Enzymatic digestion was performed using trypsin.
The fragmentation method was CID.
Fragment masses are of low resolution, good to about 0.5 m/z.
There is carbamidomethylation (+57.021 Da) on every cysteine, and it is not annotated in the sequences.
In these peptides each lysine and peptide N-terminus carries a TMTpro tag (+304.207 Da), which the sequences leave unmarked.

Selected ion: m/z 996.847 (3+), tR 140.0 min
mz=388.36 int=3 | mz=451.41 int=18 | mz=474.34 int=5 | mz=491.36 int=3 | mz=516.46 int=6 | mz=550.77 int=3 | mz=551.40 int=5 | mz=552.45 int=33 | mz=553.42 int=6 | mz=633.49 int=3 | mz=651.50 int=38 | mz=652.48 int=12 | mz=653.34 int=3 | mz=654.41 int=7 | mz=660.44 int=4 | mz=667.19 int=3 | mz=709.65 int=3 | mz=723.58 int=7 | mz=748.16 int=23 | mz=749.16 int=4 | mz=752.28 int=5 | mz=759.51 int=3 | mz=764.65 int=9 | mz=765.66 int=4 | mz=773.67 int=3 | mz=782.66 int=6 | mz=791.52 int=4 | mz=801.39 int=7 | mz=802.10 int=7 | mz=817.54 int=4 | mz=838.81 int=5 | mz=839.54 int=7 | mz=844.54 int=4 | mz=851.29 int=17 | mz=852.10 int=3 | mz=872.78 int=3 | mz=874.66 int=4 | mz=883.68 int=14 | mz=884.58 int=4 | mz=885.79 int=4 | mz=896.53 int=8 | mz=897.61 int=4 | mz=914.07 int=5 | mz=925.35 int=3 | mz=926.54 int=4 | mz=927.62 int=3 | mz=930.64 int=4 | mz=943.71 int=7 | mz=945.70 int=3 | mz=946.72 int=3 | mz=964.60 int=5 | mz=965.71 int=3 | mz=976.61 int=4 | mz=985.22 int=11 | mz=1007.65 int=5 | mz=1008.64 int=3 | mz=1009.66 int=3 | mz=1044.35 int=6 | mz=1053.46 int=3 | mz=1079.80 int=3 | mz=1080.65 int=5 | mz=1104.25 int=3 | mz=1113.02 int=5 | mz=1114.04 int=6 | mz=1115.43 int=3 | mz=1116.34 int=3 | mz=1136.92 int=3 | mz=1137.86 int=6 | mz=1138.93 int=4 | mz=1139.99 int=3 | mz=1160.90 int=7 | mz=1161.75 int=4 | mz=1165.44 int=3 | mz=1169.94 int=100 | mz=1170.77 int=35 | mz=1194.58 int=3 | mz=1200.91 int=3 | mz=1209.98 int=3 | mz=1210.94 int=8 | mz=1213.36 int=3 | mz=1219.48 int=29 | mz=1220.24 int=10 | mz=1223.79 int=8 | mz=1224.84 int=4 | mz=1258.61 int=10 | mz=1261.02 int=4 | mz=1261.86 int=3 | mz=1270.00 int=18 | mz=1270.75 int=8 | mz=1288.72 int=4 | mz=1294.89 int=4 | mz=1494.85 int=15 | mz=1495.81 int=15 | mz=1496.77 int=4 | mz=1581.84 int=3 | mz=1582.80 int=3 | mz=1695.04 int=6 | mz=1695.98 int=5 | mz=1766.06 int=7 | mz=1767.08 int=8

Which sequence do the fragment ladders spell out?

The precursor ion (m/z 996.847, charge 3+) has a neutral mass of 2987.519 Da.

Take water plus a proton (19.018) as the start and read the y series from the C-terminus:
y1 451.41: +432.39 = K(+304.21)
y2 552.45: +101.04 = T
y3 651.50: +99.05 = V
y4 764.65: +113.15 = L/I
y6 1007.65: +243.00 = perhaps D + Q, or E + N, or G + W, or R + S (order unknown)
y8 1223.79: +216.14 = perhaps D + T, or E + S (order unknown)
y9 1294.89: +71.10 = A
How far from the last y ion to MH+? 1693.64 = an unresolved gap

b series, read from the N-terminus, starting from a proton (1.007):
b1 491.36: +490.35 = W with the terminal +304.21
b2 654.41: +163.05 = Y
b3 817.54: +163.13 = Y
b4 964.60: +147.06 = F
b6 1194.58: +229.98 = perhaps D + D, or E + T, or M + V (order unknown)
b(n) 1581.84: +387.26 = an unresolved gap
b(n) 1766.06: +184.22 = perhaps A + L/I, or P + S (order unknown)

Between the cleavages of b 1581.84 and y 1294.89, by the precursor mass: 112.80 = L/I

So far the sequence reads WYYF[gap 229.98][gap 387.26]LA[gap 216.14][gap 243.00]LVTK, with masses in place of the unread parts. Any L could be I.

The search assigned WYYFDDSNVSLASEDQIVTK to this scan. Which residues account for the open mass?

- DD: calculated 230.054, observed 229.98
- SNVS: calculated 387.175, observed 387.26
- SE: calculated 216.075, observed 216.14
- DQ: calculated 243.086, observed 243.00
Whole peptide: calculated 2987.505 Da, measured 2987.519.

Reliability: near certain, 99%
Fragment assignments: 451.41 (y1), 552.45 (y2), 651.50 (y3), 764.65 (y4), 1007.65 (y6), 1223.79 (y8), 1294.89 (y9), 748.16 (y11++), 491.36 (b1), 654.41 (b2), 817.54 (b3), 964.60 (b4), 1194.58 (b6), 1581.84 (b10), 791.52 (b10++), 1766.06 (b12), 883.68 (b12++), 1169.94 (b17++), 1219.48 (b18++), 1270.00 (b19++), 633.49 (y3-H2O), 1494.85 (b9 or y11), 553.42 (y2 isotope), 652.48 (y3 isotope), 765.66 (y4 isotope), 965.71 (b4 isotope), 1008.64 (y6 isotope), 1224.84 (y8 isotope), 1582.80 (b10 isotope), 1767.08 (b12 isotope)